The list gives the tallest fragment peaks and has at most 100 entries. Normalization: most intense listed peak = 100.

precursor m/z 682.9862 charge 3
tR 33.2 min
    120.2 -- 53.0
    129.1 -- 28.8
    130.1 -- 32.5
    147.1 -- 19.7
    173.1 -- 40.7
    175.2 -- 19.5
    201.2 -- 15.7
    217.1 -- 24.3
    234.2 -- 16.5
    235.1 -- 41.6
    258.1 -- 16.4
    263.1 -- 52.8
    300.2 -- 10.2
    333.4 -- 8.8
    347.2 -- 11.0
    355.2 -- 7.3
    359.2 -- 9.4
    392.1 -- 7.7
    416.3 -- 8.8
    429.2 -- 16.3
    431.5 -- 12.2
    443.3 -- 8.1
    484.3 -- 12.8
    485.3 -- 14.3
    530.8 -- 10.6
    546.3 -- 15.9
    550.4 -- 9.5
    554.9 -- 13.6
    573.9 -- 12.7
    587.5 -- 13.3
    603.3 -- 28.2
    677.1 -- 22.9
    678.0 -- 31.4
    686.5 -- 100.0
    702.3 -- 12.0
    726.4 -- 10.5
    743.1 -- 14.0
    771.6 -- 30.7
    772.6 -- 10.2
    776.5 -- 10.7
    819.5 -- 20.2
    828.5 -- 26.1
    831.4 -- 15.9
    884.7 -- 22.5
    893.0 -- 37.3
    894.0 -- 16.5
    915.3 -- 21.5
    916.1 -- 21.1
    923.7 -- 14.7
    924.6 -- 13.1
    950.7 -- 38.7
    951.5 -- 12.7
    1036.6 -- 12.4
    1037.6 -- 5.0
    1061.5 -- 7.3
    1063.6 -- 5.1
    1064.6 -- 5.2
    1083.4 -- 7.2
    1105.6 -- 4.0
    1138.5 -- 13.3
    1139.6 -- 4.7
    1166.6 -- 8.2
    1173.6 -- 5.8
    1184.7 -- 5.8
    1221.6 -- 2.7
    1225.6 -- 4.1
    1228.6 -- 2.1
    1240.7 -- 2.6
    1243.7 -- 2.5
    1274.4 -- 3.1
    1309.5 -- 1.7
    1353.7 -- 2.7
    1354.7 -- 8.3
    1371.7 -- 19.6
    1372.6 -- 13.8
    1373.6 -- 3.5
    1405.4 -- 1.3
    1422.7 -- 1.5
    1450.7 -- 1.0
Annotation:
y1 +K 147.1
y2 +S 234.2
y3 +L 347.2
y9 1036.6
y10 +H 1173.6
y10^2 587.5
y11 +T 1274.4
y12 +P 1371.7
y12^2 686.5
y13^2 +L 743.1
y14^2 +G 771.6
y15^2 +N 828.5
y16^2 +E 893.0
y17^2 +D 950.7
b2 +FD 263.1
b3 +E 392.1
y1-H2O 129.1
y1-NH3 130.1
y2-NH3 217.1
y12-H2O 1353.7
y15-H2O^2 819.5
b5-NH3 546.3
b10-H2O^2 554.9
a2 235.1
precursor-H2O^3 677.1
imm F 120.2
y9+i 1037.6
y12+i 1372.6
Potential peptides:
1. FDENGLPTHDMEGKELSK [confident]
Modifications: none
Precursor mass error: +0.2 ppm
Matched intensity: 55%
Backbone bonds with an ion: 12 of 17
Protein: Cysteine--tRNA ligase, cytoplasmic (CARS1, P49589)
Location: 701-718
Protein's organism: Homo sapiens
Residues the ladder does not order: D10-E15

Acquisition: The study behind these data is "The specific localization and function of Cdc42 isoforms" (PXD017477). Derived from Homo sapiens. Recorded for this sample: strain: HEK; material: cell lysate; extract: GFP-Trap immunoprecipitation, on-bead trypsin/LysC digest; time: 2 days after transfection. For digestion, trypsin was used. Instrument and fragmentation method: Orbitrap Fusion, HCD. Fragments were measured at unit resolution, so match them within 0.5 m/z.